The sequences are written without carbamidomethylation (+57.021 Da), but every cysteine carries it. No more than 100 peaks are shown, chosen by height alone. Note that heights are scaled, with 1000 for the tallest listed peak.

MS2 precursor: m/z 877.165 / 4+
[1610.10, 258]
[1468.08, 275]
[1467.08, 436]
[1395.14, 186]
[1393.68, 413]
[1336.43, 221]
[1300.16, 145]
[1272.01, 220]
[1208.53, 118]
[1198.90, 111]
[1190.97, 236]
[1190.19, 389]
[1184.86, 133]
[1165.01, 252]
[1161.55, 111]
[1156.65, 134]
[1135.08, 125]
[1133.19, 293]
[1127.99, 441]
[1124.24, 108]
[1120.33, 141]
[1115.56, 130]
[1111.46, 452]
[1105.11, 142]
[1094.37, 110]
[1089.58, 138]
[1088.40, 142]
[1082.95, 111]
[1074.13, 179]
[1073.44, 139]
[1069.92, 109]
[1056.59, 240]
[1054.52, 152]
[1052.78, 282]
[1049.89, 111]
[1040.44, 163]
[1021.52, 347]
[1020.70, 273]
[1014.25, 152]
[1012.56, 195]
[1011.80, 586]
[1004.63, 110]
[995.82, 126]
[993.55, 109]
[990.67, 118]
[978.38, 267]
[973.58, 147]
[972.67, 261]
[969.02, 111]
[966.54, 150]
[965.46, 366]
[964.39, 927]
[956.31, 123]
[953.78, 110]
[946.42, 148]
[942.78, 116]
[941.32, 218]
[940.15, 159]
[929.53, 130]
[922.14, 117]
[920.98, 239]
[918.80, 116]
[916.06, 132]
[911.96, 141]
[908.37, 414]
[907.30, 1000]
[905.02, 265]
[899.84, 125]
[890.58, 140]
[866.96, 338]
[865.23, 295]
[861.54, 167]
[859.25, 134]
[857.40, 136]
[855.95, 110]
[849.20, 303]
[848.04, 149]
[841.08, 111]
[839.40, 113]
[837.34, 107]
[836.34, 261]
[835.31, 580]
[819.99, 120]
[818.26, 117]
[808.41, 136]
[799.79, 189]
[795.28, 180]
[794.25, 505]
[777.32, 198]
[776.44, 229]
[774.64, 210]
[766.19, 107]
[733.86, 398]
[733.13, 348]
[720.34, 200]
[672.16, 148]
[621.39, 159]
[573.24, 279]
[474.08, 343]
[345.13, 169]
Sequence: IEFEQFLPMMQAISNNKDQGGYEDFVEGLR
Est. probability: 99%
Also possible: none
Modified residues: none
Formula: C155H233N39O50S2
Explained intensity: 40%
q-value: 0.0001
Fragment annotation: 345.13 y3; 474.08 y4; 573.24 y5; 720.34 y6; 835.31 y7; 964.39 y8; 621.39 y11++; 920.98 y16++; 1056.59 y19++; 1120.33 y20++; 1300.16 y23++; 866.96 y23+++; 794.25 b6; 907.30 b7; 890.58 b15++; 1133.19 b19++; 1161.55 b20++; 1190.19 b21++; 1272.01 b22++; 1393.68 b24++; 1467.08 b25++; 1610.10 b28++; 818.26 y7-NH3; 795.28 b6 M+1; 836.34 y7 M+1; 908.37 b7 M+1; 965.46 y8 M+1

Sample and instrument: Proteolysis was carried out with trypsin. Tandem mass spectra were obtained by CID. Fragments were measured at unit resolution, so match them within 0.5 m/z.